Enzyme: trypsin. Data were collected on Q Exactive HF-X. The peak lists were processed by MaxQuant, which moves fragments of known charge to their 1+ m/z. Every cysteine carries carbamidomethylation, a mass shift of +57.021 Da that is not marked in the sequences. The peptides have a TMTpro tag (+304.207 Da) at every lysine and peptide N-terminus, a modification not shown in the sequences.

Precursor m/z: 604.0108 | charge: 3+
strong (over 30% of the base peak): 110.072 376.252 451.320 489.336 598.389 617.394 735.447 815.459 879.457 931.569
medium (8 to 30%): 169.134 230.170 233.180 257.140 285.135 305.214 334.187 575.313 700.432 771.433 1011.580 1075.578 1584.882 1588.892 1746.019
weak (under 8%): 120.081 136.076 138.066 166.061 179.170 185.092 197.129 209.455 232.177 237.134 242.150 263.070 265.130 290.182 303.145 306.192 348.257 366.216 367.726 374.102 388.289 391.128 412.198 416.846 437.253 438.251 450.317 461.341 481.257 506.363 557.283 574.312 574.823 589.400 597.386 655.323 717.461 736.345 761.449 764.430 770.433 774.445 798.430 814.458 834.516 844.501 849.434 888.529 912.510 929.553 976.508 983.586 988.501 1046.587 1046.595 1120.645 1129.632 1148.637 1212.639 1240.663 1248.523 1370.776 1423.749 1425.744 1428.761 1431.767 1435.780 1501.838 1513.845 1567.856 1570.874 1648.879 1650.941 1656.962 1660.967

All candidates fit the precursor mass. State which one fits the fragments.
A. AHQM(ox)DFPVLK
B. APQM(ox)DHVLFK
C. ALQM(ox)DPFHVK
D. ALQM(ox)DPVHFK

Choice D, ALQM(ox)DPVHFK.

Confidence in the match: firm, 99%
Explained peaks:
mz,ion
110.072,H immonium
120.081,F immonium
169.134,int. PV-CO
197.129,int. PV
237.134,int. VH
242.150,int. LQ
257.140,int. HF-CO
263.070,int. M(ox)D
285.135,int. HF
305.214,tag ion
334.187,int. PVH
348.257,a_1
376.252,b_1
391.128,int. QM(ox)D
451.320,y_1
461.341,a_2
481.257,int. PVHF
489.336,b_2
589.400,a_3
598.389,y_2
617.394,b_3
700.432,b_4-CH4SO
735.447,y_3
764.430,b_4
815.459,b_5-CH4SO
834.516,y_4
879.457,b_5
912.510,b_6-CH4SO
931.569,y_5
976.508,b_6
1011.580,b_7-CH4SO
1046.595,y_6
1075.578,b_7
1129.632,y_7-CH4SO
1148.637,b_8-CH4SO
1212.639,b_8
1370.776,y_9-CH4SO